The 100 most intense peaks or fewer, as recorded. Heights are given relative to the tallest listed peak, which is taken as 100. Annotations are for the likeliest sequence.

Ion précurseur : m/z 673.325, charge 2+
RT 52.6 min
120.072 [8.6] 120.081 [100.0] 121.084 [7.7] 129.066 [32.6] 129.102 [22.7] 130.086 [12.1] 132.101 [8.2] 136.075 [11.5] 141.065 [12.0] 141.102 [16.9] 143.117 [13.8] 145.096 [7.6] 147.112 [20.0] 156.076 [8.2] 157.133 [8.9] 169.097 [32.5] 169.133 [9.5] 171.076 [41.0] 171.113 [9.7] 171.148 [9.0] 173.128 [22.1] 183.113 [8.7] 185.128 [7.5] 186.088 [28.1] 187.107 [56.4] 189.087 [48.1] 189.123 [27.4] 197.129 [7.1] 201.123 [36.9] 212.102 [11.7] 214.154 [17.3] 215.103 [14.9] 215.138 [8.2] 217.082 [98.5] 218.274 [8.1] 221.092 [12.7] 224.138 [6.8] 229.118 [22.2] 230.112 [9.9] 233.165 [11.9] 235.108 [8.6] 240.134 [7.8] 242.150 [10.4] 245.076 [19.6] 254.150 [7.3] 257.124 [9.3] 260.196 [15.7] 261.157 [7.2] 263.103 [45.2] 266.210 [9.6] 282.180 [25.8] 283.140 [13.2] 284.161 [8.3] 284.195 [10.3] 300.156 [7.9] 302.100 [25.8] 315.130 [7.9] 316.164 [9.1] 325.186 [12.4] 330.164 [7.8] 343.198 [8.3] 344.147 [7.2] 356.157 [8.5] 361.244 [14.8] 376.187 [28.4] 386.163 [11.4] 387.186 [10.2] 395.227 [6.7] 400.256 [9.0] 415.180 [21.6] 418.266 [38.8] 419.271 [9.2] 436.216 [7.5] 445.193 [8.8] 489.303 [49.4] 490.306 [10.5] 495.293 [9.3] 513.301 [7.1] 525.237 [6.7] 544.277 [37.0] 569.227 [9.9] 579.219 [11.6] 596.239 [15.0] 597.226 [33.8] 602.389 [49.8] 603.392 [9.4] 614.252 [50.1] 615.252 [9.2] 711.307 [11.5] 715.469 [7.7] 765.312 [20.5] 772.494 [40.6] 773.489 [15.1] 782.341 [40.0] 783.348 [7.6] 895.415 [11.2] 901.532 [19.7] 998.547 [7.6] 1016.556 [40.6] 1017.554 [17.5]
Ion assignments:
imm(F)	120.081
b8+	614.252
b10+	782.341
PALFD internal	544.277
b8-NH3+	597.226
b2+	129.066
LFD internal	376.187
b3+	186.088
y2+	189.123
PAL internal	282.180
b10-NH3+	765.312
b8-H2O+	596.239
NPA internal	283.140
b9+	711.307
b5+	386.163
b11+	895.415
y2-H2O+	171.113
b4+	257.124
b8+ isotope	615.252
GGAE internal	315.130
imm(F) isotope	121.084
b10+ isotope	783.348
Peptide call: AGGAEGGNPALFDVA
Conf.: 0.99
Competing matches: none close
Mods: none
Molecular formula: C58H88N16O21
Calculated mass: 1344.6310 Da
Share of listed intensity explained: 29%
Cleavages seen: 9 of 14
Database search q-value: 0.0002
Cleavage: one end was not made by the enzyme
Order taken from the database: A1-G2, G6-N8, F12-D13, V14-A15

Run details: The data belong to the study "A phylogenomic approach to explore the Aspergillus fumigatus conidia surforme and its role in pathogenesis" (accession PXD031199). Conditions of this sample: material: conidial surface peptides (trypsin shaving); medium: potato dextrose agar. The proteins underwent trypsin digestion. Which instrument? Q Exactive HF.